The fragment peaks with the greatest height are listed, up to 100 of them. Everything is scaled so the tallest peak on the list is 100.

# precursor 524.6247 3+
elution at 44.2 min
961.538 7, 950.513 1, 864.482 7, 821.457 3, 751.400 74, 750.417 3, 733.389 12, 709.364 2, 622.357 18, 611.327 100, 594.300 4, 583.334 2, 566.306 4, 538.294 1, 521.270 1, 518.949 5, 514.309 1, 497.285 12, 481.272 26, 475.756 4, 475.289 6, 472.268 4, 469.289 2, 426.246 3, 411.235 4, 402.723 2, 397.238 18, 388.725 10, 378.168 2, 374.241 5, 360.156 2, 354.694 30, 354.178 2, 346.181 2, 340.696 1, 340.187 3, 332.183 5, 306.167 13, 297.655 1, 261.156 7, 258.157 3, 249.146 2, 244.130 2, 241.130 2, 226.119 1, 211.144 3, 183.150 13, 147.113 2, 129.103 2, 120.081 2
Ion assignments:
147.11	y1 +K
261.16	y2 +N
374.24	y3 +L
475.29	y4 +T
622.36	y5 +F
751.40	y6 +Q[Deamidated]
864.48	y7 +I
961.54	y8 +P
481.27	y8++
538.29	y9++ +N
258.16	b2 +TR
426.25	b4 +PA
497.29	b5 +A
249.15	b5++
611.33	b6 +N
306.17	b6++
354.69	b7++ +P
821.46	b8 +I
411.24	b8++
950.51	b9 +Q[Deamidated]
475.76	b9++
129.10	y1-H2O
244.13	y2-NH3
733.39	y6-H2O
472.27	y8-H2O++
241.13	b2-NH3
594.30	b6-NH3
297.66	b6-NH3++
346.18	b7-NH3++
402.72	b8-NH3++
469.29	a5
583.33	a6
518.95	p-NH3+++
183.15	PI-CO internal
211.14	PI internal
340.19	PIQ[Deamidated] internal
354.18	PAAN internal
360.16	Q[Deamidated]FT-H2O internal
378.17	Q[Deamidated]FT internal
120.08	F immonium
Interpretation: TRPAANPIQ[Deamidated]FTLNK [firm]
Modifications: deamidation on Q9
Chemical formula: C70H114N20O21
Calculated monoisotopic mass: 1570.8467 Da
Share of listed intensity explained: 90%
Source protein: Ribonucleoside-diphosphate reductase large subunit (RRM1, P23921)
Taxon: Homo sapiens
Precursor neutral mass: 1570.852 Da
Residues whose order the peaks leave open: T1-R2, P3-A4

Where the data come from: The sample derives from Homo sapiens. Enzymatic digestion was performed using trypsin. Ion dissociation was performed by HCD.